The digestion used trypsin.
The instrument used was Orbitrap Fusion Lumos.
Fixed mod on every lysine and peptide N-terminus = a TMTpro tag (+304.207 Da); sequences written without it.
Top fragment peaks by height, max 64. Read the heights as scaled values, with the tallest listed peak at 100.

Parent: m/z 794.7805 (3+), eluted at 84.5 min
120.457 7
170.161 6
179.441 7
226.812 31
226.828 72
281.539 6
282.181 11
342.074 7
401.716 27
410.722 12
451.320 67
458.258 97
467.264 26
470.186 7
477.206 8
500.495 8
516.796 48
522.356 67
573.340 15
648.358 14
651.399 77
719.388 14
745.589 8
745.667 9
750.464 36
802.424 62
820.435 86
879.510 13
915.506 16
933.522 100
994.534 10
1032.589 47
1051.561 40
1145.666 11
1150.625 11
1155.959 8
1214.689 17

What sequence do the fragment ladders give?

The precursor ion at m/z 794.7805 carries charge 3+, so its neutral mass is 2381.320 Da.

Beginning at water plus a proton (19.018), read the y ions from the C-terminus:
y1 451.320: +432.302 = K(+304.21)
y2 522.356: +71.036 = A
y3 651.399: +129.043 = E
y4 750.464: +99.065 = V
y5 879.510: +129.046 = E
y6 994.534: +115.024 = D
y7 1051.561: +57.027 = G
y8 1150.625: +99.064 = V
From the last y ion up to MH+: 1231.70 = a gap, left open

b series read N-terminus first; origin at a proton (1.007):
b ion 648.358: +647.351 = a gap, left open
b ion 719.388: +71.030 = A
b ion 820.435: +101.047 = T
b ion 933.522: +113.087 = L/I
b ion 1032.589: +99.067 = V
b ion 1145.666: +113.077 = L/I

Given the precursor mass, the b ion at 1145.666 and the y ion at 1150.625 break bonds that are 87.04 apart: S

These steps get as far as [647.351 Da]ATLVLSVGDEVEAK, leaving the gaps open. I and L are not distinguished.

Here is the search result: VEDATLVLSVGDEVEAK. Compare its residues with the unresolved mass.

647.351: [TMTpro]-VED, 647.345 by calculation
Peptide mass: 2381.319 Da (calculated).

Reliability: 0.99
Ion assignments: 451.320 y1+; 522.356 y2+; 648.358 b3+; 651.399 y3+; 719.388 b4+; 750.464 y4+; 802.424 b5-H2O+; 820.435 b5+; 879.510 y5+; 915.506 b6-H2O+; 933.522 b6+; 994.534 y6+; 1032.589 b7+; 1051.561 y7+; 1145.666 b8+; 1150.625 y8+; 1214.689 b9-H2O+